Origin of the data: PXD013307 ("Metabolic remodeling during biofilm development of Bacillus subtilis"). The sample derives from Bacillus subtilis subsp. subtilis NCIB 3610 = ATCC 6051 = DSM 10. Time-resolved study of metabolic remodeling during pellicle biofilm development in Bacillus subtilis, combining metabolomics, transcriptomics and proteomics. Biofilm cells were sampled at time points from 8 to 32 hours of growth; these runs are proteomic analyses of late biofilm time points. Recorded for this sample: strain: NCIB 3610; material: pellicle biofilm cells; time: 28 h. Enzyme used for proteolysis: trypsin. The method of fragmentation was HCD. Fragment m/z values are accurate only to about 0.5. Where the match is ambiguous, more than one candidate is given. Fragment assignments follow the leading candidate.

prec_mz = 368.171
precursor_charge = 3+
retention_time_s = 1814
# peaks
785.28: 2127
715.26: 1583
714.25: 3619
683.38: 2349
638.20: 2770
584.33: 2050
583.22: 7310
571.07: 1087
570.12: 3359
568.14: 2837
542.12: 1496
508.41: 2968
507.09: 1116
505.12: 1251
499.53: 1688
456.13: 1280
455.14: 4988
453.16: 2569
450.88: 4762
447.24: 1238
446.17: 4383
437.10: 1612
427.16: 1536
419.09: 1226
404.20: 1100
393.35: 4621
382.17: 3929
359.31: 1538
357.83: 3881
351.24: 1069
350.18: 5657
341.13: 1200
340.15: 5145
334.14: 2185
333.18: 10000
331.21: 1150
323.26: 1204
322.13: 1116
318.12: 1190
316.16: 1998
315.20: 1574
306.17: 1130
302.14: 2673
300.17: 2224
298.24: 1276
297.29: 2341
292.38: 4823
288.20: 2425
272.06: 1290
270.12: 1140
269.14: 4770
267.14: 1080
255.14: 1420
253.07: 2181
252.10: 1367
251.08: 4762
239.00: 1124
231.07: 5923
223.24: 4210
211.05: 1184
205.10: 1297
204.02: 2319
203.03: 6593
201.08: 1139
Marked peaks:
| m/z | ion |
|---|---|
| 333.18 | y2 |
| 446.17 | y3 |
| 583.22 | y4 |
| 292.38 | y4++ |
| 714.25 | y5 |
| 357.83 | y5++ |
| 785.28 | y6 |
| 393.35 | y6++ |
| 450.88 | y7++ |
| 508.41 | y8++ |
| 203.03 | b2 |
| 447.24 | y3 isotope |
| 584.33 | y4 isotope |
| 715.26 | y5 isotope |
Putative IDs:
- SDDAMHIWK | 99%
Formula: C48H71N13O15S
Monoisotopic mass: 1101.4913 Da
Intensity explained: 36%
Backbone bonds with an ion: 7 of 8